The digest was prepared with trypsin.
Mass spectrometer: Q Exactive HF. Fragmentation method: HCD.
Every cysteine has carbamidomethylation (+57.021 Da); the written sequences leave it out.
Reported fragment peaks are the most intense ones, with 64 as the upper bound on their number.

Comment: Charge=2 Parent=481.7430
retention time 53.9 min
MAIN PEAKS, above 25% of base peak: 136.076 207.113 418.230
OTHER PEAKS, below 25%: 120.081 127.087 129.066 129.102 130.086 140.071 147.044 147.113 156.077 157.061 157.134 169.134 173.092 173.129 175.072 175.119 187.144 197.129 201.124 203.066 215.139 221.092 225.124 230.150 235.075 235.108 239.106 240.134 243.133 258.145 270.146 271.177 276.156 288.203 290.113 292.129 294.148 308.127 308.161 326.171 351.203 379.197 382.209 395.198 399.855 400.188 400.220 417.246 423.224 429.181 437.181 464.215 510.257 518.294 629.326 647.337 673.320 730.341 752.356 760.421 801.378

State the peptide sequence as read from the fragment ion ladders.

A neutral mass of 961.471 Da follows from the precursor at m/z 481.7430 with charge 2+.

With water plus a proton (19.018) as the starting point, the y ladder from the C-terminus reads:
y1 175.119: +156.101 = R
y2 288.203: +113.084 = L/I
y3 417.246: +129.043 = E
y4 518.294: +101.048 = T
y5 647.337: +129.043 = E
y6 760.421: +113.084 = L/I
Last y ion to whole peptide (MH+): 202.06 = possibly A + M, or D + S

Partial sequence: [gap 202.06]LETELR. Any L could be I.

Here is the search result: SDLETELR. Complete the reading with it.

SD weighs 202.059, for the gap of 202.06.
The peptide's calculated mass is 961.472 Da.

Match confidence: 0.99
Fragment matches:
175.119: y1
288.203: y2
417.246: y3
518.294: y4
647.337: y5
760.421: y6
203.066: b2
271.177: y2-NH3
400.220: y3-NH3
629.326: y5-H2O
175.072: a2
Probable co-eluting peptide: YAGYSFEK/2 at m/z 482.72, with y1 147.113, b2 235.108, y2 276.156, b3 292.129, y3 423.224, y4 510.257, y5 673.320, y6 730.341, y7 801.378